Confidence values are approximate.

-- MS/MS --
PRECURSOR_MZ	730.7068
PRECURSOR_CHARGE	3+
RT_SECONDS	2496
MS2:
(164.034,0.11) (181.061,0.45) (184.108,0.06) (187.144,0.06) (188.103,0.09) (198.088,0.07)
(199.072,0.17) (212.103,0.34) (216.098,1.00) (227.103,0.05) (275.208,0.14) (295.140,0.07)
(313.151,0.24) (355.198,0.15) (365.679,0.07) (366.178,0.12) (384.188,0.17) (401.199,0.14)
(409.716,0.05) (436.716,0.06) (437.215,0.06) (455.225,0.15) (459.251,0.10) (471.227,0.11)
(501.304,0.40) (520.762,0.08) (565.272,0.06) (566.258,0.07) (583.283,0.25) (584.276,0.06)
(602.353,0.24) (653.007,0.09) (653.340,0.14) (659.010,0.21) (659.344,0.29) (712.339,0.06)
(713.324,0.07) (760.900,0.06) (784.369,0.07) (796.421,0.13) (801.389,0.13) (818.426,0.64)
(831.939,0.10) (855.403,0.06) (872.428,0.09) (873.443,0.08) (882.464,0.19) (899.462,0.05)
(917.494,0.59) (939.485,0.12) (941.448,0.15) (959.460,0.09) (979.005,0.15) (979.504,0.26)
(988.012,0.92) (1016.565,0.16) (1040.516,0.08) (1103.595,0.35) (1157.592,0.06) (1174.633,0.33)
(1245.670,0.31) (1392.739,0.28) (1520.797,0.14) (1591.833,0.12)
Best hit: SQPNTAAQFAASVVSETPEKK
Reliability: secure
Modified residues: none; Chemical formula: C94H152N26O34; Mass error: +1.0 ppm; Intensity explained: 77%; Protein: Dual-specificity RNA methyltransferase RlmN (rlmN, Q7N709); Protein's organism: Photorhabdus laumondii; Precursor neutral mass: 2189.099 Da; Order not shown by the fragments: S1-Q2, S15-E16, P18-E19
Assigned peaks: 184.108: internal PN-CO; 188.103: a2; 198.088: b2-H2O; 199.072: b2-NH3; 212.103: internal PN; 216.098: b2; 227.103: internal PE; 275.208: y2; 295.140: b3-H2O; 313.151: b3; 355.198: internal PEK; 384.188: internal PNTA; 409.716: y7++; 455.225: internal PNTAA; 459.251: y8++; 501.304: y4; 583.283: internal PNTAAQ; 602.353: y5; 659.010: y19+++; 659.344: y19+++ isotope; 760.900: y14++; 796.421: y15++; 818.426: y7; 831.939: y16++; 882.464: y17++; 917.494: y8; 939.485: y18++; 979.005: y19-H2O++; 979.504: y19-NH3++; 988.012: y19++; 1016.565: y9; 1103.595: y10; 1174.633: y11; 1245.670: y12; 1392.739: y13; 1520.797: y14; 1591.833: y15

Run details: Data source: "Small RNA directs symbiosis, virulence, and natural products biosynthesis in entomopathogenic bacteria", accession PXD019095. Organism: Photorhabdus laumondii. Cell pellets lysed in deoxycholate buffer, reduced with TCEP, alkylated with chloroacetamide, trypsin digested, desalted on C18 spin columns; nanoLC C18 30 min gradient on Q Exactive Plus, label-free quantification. Enzymatic digestion was performed using trypsin.